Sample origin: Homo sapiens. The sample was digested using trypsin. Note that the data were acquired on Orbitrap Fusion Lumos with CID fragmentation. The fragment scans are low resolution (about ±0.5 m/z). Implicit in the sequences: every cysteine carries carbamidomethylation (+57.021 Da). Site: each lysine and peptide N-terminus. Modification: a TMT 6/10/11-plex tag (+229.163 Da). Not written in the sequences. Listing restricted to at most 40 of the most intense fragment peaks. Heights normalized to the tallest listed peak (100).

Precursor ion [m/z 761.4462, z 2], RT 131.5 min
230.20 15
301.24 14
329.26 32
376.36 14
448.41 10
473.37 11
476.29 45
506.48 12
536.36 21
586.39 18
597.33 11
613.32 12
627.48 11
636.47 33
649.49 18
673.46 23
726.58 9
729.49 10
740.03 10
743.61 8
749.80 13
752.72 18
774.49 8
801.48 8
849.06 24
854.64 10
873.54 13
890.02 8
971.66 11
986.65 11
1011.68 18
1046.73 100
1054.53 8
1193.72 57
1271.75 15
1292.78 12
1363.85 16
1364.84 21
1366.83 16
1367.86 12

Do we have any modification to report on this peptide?
No modification to report.

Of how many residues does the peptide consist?
9 amino acid residues.

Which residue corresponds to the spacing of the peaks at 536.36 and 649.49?
Gap: 113.13 | Match: leucine or isoleucine (L/I) | Residue mass: 113.08

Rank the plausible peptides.
VFPSNVICK
Conf.: firm

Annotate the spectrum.
1046.73 [y7], 1193.72 [y8], 476.29 [b2], 329.26 [b1], 536.36 [y2], 649.49 [y3], 752.72 [parent-H2O++], 376.36 [y1], 301.24 [a1], 873.54 [b6], 597.33 [y8++], 986.65 [b7], 448.41 [a2], 774.49 [b5]

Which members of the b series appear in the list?
b1, b2, b5, b6 and b7.

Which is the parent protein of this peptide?
F-box DNA helicase 1 (FBH1, Q8NFZ0), residues 501 to 509.